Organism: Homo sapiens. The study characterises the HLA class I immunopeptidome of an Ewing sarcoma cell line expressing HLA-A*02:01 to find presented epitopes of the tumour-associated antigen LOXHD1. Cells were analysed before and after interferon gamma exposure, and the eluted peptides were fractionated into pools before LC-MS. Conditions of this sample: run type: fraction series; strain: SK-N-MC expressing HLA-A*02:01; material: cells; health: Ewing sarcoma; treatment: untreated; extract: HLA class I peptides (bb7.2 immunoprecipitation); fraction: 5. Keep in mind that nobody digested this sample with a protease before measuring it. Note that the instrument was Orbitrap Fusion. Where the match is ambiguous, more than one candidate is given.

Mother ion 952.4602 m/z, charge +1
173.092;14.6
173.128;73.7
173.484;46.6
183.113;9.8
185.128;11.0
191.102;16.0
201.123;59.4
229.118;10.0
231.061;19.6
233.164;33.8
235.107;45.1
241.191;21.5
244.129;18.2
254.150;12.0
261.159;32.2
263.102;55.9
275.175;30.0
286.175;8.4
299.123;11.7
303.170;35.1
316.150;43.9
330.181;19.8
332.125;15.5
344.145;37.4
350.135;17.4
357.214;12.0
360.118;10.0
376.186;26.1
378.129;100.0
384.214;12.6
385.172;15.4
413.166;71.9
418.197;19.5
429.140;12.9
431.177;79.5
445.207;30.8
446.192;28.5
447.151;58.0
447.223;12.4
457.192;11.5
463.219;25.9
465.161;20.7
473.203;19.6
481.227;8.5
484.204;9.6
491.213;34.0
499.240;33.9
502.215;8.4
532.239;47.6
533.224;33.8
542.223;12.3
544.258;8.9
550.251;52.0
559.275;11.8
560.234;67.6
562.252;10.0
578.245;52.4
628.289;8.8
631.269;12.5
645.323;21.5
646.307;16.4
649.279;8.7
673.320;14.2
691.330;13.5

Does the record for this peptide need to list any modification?
No, nothing to report.

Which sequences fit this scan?
SLDDFLATA
Estimated confidence: very strong, 99%

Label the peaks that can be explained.
191.10 -> y2+ | 201.12 -> b2+ | 316.15 -> b3+ | 431.18 -> b4+ | 578.25 -> b5+ | 691.33 -> b6+ | 173.09 -> y2-H2O+ | 244.13 -> y3-H2O+ | 357.21 -> y4-H2O+ | 413.17 -> b4-H2O+ | 560.23 -> b5-H2O+ | 673.32 -> b6-H2O+ | 173.13 -> a2+ | 550.25 -> a5+ | 286.18 -> int LAT | 344.15 -> int LDD | 376.19 -> int DFL | 378.13 -> int DDF | 447.22 -> int DFLA | 491.21 -> int LDDF

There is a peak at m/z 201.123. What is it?
The m/z 201.123 peak is b2+, meaning the first 2 residues (SL), charge 1+.